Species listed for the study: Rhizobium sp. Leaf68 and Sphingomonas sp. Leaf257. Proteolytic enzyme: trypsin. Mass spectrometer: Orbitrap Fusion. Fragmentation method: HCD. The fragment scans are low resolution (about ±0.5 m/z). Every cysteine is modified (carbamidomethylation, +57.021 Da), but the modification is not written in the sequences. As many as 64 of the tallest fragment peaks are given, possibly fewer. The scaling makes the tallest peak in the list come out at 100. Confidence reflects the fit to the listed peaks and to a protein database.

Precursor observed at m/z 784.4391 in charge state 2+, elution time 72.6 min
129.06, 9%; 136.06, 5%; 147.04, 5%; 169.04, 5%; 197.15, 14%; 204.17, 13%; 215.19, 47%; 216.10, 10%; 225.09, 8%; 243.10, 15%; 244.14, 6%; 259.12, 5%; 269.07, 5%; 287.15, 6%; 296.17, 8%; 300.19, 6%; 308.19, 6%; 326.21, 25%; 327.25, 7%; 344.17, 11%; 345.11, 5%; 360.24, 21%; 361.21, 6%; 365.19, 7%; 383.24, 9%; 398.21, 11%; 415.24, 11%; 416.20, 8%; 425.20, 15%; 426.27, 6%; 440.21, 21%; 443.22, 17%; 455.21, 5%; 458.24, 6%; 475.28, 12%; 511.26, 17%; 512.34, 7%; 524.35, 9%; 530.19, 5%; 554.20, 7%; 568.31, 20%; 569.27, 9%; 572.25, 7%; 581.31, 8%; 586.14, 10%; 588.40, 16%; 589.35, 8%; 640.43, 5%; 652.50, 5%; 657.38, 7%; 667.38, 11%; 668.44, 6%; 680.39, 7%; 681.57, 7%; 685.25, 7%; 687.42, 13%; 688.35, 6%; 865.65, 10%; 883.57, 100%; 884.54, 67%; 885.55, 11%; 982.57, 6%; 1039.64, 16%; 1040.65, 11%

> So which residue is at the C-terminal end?
Lysine (K)

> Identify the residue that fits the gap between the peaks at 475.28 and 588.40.
Between the peaks lies a gap of 113.12, matching leucine or isoleucine (L/I), for which the residue mass is 113.08.

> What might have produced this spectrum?
EITGGAGVPVVLDGVGK
Chance of being right: 0.99

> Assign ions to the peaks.
147.04	y1
204.17	y2
360.24	y4
475.28	y5
588.40	y6
687.42	y7
883.57	y9
982.57	y10
1039.64	y11
243.10	b2
344.17	b3
685.25	b8
129.06	y1-H2O
225.09	b2-H2O
326.21	b3-H2O
383.24	b4-H2O
440.21	b5-H2O
511.26	b6-H2O
568.31	b7-H2O
667.38	b8-H2O
215.19	a2
657.38	a8
361.21	y4 13C
512.34	b6-H2O 13C
569.27	b7-H2O 13C
589.35	y6 13C
688.35	y7 13C
884.54	y9 13C
1040.65	y11 13C